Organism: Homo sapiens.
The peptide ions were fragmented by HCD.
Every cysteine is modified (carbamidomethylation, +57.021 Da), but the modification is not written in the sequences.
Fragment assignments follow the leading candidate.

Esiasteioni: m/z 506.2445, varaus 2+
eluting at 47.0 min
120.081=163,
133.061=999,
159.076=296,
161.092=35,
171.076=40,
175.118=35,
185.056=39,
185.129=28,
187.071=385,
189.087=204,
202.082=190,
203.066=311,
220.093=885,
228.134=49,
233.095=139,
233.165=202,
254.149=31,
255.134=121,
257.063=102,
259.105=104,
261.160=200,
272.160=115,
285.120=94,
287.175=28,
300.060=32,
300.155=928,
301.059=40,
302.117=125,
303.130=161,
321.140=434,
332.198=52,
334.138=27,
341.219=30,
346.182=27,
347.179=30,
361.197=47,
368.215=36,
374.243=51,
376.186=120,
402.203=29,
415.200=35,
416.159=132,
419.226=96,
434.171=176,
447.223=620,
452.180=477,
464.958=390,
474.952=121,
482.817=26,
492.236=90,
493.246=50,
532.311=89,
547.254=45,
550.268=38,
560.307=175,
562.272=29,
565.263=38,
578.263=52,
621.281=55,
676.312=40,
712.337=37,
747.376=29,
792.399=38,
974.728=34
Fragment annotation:
Imm-F: 120.081
y1: 133.061
a2: 159.076
int. TS-CO: 161.092
int. TS-H2O: 171.076
int. AI: 185.129
b2: 187.071
int. TS: 189.087
y2-H2O: 202.082
y2-NH3: 203.066
y2: 220.093
int. MT: 233.095
int. IF-CO: 233.165
int. IF: 261.160
a3: 272.160
b3: 300.155
y3-H2O: 303.130
y3: 321.140
int. AIF: 332.198
int. IMT: 346.182
int. IFI: 374.243
a4: 419.226
y4-H2O: 434.171
b4: 447.223
y4: 452.180
int. FIMT: 493.246
a5: 532.311
y5-H2O: 547.254
b5: 560.307
y5: 565.263
y6: 712.337
b7: 792.399
Call: DAIFIMTSN
Confidence: 0.99
Mods: none
Chemical formula: C44H70N10O15S
Calculated monoisotopic mass: 1010.4743 Da
Share of listed intensity explained: 78%
Cleavages seen: 7 of 8
From protein: Mitochondrial disaggregase (CLPB, Q9H078)
Species: Homo sapiens
Precursor neutral mass: 1010.474 Da